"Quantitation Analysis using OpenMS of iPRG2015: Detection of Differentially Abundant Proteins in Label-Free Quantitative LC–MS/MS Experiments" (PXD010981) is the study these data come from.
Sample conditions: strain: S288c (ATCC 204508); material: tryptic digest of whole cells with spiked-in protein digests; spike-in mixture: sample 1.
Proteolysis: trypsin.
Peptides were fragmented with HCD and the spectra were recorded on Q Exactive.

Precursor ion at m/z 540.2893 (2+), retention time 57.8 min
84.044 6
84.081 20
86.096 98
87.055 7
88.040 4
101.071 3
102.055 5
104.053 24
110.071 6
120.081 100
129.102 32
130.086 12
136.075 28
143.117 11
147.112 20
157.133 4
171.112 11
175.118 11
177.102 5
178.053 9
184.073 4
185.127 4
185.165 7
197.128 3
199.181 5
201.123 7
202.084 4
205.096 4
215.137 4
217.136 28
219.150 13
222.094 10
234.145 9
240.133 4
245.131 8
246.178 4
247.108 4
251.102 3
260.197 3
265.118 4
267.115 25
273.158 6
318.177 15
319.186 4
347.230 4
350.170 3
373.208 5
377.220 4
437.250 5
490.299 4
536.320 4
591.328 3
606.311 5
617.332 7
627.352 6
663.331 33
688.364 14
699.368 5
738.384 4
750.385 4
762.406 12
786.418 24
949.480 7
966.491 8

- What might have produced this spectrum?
  IGFVGGSDLSK
ID confidence: 99%
Next best: none close

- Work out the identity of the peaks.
  - immonium K-NH3, 84.081
- immonium L/I, 86.096
- immonium D, 88.040
- immonium F, 120.081
- y1-H2O, 129.102
- y1-NH3, 130.086
- a2, 143.117
- y1, 147.112
- b2, 171.112
- int. GF-CO, 177.102
- int. GGS-H2O, 184.073
- int. LS, 201.123
- int. GGS, 202.084
- int. GF, 205.096
- y2, 234.145
- b3, 318.177
- y3, 347.230
- y6, 606.311
- y7, 663.331
- y8, 762.406
- y10, 966.491

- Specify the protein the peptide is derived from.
  Phosphomannomutase (SEC53, P07283), residues 48 to 58.

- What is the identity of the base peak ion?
  m/z 120.081 is immonium F: the immonium ion of phenylalanine.